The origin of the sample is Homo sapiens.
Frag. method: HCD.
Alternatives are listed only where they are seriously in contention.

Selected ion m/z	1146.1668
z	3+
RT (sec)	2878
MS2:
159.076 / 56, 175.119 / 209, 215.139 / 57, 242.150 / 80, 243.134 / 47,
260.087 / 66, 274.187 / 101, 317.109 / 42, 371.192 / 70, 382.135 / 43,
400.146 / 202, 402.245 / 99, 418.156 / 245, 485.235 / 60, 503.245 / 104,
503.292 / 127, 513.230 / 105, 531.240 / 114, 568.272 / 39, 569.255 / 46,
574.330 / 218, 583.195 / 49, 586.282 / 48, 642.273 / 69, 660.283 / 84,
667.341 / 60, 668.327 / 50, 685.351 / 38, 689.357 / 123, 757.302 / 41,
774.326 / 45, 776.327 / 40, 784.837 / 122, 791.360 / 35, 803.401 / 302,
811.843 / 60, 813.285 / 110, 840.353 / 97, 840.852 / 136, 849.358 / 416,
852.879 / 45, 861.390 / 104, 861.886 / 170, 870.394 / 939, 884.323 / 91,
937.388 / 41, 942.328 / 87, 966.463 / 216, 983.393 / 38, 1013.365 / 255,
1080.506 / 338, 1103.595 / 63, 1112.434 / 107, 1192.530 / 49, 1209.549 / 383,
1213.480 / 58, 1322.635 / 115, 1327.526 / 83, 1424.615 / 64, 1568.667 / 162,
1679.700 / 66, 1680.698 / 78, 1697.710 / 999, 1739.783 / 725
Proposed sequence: (+43.01)-VPYSGWDFNDGKC(+57.02)KTGSGDIENYNDATQVR 85%
PTMs: carbamylation on the N-terminus and carbamidomethylation on C13
Molecular formula: C146H214N42O53S
Calculated monoisotopic mass: 3435.5062 Da
Precursor mass error: -8.0 ppm
Cleavages seen: 13 of 29
Fragment annotation: 159.076 = internal TG | 175.119 = y1 | 215.139 = internal IE-CO | 243.134 = internal IE | 260.087 = internal SGD | 274.187 = y2 | 317.109 = internal GSGD | 402.245 = y3 | 503.292 = y4 | 574.330 = y5 | 689.357 = y6 | 791.360 = y14 2+ | 803.401 = y7 | 840.852 = b14-NH3 2+ | 861.390 = y16-H2O 2+ | 861.886 = y16-NH3 2+ | 870.394 = y16 2+ | 966.463 = y8 | 1080.506 = y9 | 1192.530 = y10-NH3 | 1209.549 = y10 | 1322.635 = y11 | 1680.698 = b14-NH3 | 1739.783 = y16